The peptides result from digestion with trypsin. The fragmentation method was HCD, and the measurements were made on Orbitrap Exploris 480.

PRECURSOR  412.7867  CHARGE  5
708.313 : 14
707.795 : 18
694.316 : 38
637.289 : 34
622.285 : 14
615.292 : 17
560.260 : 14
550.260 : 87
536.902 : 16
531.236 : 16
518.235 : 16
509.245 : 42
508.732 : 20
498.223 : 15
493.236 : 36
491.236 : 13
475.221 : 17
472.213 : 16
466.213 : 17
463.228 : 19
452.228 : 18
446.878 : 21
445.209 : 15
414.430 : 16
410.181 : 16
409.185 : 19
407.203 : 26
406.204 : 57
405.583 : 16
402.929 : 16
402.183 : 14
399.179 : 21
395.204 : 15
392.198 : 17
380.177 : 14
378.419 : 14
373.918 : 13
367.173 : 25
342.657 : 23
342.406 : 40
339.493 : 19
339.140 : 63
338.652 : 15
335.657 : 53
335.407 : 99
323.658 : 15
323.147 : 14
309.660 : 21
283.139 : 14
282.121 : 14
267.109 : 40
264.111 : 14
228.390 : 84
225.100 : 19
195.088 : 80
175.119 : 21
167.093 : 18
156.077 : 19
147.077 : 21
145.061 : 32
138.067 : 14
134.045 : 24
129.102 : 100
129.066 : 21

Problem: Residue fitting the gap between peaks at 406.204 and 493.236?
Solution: The gap amounts to 87.032; the matching residue is serine (S) at residue mass 87.032.

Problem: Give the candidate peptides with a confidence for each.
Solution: HGSGLGHSSSHGQHGSGSGRSS (confidence 99%)

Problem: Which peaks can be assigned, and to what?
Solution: 145.061: internal GS, 167.093: a2, 195.088: b2, 225.100: internal HS, 264.111: b3-H2O, 282.121: b3, 323.147: internal HGQ, 323.658: b7²⁺, 338.652: y8-H2O²⁺, 339.140: b4, 339.493: y11³⁺, 367.173: b8²⁺, 395.204: internal LGHS, 406.204: y4, 409.185: prec-H2O⁵⁺, 410.181: internal SHGQ, 452.228: b5, 472.213: y15³⁺, 475.221: b15³⁺, 491.236: b6-H2O, 493.236: y5, 508.732: y11²⁺, 509.245: b6, 536.902: y17³⁺, 550.260: y6, 637.289: y7, 694.316: y8, 707.795: y15²⁺

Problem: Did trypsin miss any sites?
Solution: The sequence shows 1: after R20.